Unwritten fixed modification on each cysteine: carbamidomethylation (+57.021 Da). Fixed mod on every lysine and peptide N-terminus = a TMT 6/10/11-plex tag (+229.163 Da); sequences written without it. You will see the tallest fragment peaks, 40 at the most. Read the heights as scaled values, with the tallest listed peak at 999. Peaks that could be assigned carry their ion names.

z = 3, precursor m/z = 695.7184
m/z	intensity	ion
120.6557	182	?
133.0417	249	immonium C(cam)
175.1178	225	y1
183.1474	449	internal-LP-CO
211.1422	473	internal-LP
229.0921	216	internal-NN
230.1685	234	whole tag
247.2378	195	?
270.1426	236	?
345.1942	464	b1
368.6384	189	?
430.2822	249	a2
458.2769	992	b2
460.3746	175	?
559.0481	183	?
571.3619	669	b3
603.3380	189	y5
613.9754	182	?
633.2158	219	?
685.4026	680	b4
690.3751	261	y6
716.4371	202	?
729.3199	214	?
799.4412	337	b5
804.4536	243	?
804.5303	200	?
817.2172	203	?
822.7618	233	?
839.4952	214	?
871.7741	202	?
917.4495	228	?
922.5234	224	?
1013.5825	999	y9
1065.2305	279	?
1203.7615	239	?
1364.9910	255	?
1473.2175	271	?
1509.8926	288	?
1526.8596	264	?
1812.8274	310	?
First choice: DLINNCLPILSSILDR (prob. 0.99)
PTMs: only the fixed ones
Mass error: -8.1 ppm
Explained intensity: 54%
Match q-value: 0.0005
Organism: Mytilus galloprovincialis
Precursor neutral mass: 2084.133 Da
Residues the ladder does not order: C6-L7, P8-L10, S12-D15

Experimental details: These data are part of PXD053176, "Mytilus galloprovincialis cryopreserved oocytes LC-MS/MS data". Sample from Mytilus galloprovincialis. The sample: material: oocytes; multiplexed conditions: seawater control, DMSO 1.5 M, ethylene glycol 1.5 M, each cryoprotectant with flash freezing or monitored slow freezing; fraction: 7. The sample was digested using trypsin. The peptides were measured on LTQ Orbitrap Elite.